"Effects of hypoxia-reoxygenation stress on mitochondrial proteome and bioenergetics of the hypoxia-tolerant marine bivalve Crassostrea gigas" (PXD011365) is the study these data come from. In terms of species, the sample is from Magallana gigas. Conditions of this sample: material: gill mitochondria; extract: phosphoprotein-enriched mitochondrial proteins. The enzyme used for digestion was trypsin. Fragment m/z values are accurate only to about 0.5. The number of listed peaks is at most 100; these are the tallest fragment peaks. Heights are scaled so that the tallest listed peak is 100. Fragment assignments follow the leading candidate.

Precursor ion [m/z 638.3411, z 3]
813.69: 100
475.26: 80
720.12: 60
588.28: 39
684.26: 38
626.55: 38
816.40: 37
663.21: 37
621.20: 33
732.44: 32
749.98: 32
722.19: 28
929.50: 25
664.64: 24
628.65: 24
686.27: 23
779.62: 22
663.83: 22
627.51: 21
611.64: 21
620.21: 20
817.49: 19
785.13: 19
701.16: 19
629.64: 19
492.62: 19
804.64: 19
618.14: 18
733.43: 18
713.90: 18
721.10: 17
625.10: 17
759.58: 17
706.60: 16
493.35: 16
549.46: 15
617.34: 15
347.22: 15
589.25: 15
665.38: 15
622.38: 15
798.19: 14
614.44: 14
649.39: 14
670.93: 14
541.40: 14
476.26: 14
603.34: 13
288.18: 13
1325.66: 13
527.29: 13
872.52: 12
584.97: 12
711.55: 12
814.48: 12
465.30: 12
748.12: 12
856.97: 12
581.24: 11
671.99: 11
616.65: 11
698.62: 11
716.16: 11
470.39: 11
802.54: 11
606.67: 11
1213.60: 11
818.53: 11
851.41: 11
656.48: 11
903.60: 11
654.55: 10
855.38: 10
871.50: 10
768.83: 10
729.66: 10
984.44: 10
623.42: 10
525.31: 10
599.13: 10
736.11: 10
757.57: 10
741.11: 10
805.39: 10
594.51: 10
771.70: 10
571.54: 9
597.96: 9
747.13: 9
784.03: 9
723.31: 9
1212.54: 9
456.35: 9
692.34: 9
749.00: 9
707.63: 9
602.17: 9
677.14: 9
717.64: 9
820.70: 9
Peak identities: 347.22: y3 | 475.26: y4 | 588.28: y5 | 816.40: y7 | 929.50: y8 | 465.30: y8(2+) | 614.44: y11(2+) | 670.93: y12(2+) | 813.69: y15(2+) | 288.18: b2 | 686.27: b6 | 871.50: b8 | 984.44: b9 | 549.46: b10(2+) | 1212.54: b11 | 1325.66: b12 | 663.21: b12(2+) | 720.12: b13(2+) | 784.03: b14(2+) | 476.26: y4 iso1 | 589.25: y5 iso1 | 817.49: y7 iso1
Candidate sequences:
  WTPSTIANILDLLQDGR (prob. 99%)
Calculated monoisotopic mass: 1912.0054 Da | Explained intensity: 34% | Bonds covered: 10 of 16 | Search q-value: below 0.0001 | Measured neutral mass: 1912.001 Da | Residues whose order the peaks leave open: W1-T2, P3-T5, A7-N8, D15-R17